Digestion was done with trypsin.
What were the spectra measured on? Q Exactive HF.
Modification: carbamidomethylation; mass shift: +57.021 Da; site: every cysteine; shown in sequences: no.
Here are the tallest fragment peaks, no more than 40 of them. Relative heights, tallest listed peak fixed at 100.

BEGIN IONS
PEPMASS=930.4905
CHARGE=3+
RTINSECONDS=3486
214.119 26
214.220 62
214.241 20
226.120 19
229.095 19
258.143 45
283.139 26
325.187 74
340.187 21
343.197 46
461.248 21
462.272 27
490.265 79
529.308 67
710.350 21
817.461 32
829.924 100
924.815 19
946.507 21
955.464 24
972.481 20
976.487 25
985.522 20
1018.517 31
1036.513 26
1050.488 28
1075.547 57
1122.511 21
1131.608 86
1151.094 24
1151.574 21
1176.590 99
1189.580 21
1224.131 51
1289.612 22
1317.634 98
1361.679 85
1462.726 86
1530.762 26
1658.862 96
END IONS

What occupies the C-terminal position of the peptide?
K, that is, lysine.

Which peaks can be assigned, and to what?
461.248 = y3 +WQK | 817.461 = y6 +TRV | 946.507 = y7 +E | 1075.547 = y8 +E | 1176.590 = y9 +T | 1361.679 = y11 +GQ | 1462.726 = y12 +T | 1658.862 = y14 +PV | 829.924 = y14 2+ | 972.481 = y17 2+ +DGL | 1224.131 = y21 2+ | 343.197 = b3 +LTQ | 490.265 = b4 +F | 1018.517 = b9 | 1131.608 = b10 +L | 258.143 = y2-NH3 | 325.187 = b3-H2O | 462.272 = a4 | 924.815 = prec-NH3 3+

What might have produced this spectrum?
1) LTQFIDKDGLPVTGQTEETRVWQK (0.99)

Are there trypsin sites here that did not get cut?
After K7 and R20; 2 in total.